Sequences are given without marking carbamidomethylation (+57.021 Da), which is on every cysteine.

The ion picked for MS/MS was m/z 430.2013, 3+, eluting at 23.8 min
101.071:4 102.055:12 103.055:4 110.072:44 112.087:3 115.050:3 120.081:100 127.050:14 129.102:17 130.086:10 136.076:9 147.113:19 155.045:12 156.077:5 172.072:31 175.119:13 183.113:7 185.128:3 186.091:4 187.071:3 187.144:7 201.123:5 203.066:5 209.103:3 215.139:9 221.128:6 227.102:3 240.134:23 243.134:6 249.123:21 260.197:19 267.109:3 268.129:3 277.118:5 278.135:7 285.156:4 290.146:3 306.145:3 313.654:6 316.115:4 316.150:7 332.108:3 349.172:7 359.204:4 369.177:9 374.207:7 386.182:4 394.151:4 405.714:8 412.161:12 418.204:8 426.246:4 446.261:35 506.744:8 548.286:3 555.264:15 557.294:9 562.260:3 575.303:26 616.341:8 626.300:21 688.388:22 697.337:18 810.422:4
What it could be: {"FESDLAAHQDR": "firm"}
PTMs: none; Molecular formula: C54H81N17O20; Mass error: -1.8 ppm; Precursor neutral mass: 1287.582 Da; Order taken from the database: F1-E2, S3-D4
Labelled peaks:
- 175.119: y1
- 290.146: y2
- 418.204: y3
- 555.264: y4
- 278.135: y4(2+)
- 626.300: y5
- 313.654: y5(2+)
- 697.337: y6
- 349.172: y6(2+)
- 810.422: y7
- 405.714: y7(2+)
- 506.744: y9(2+)
- 277.118: b2
- 562.260: y10-18(2+)
- 249.123: a2
- 185.128: internal LA
- 203.066: internal SD
- 209.103: internal AH
- 316.150: internal SDL
- 332.108: internal ESD
- 101.071: imm. Q
- 102.055: imm. E
- 110.072: imm. H
- 112.087: imm. R-17
- 120.081: imm. F

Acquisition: The sample is from Homo sapiens. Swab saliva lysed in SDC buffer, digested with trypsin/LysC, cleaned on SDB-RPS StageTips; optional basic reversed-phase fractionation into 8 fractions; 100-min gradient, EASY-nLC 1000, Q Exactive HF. Experimental condition: material: saliva; clinical group: healthy; fraction: 6. Method used for fragmentation: HCD.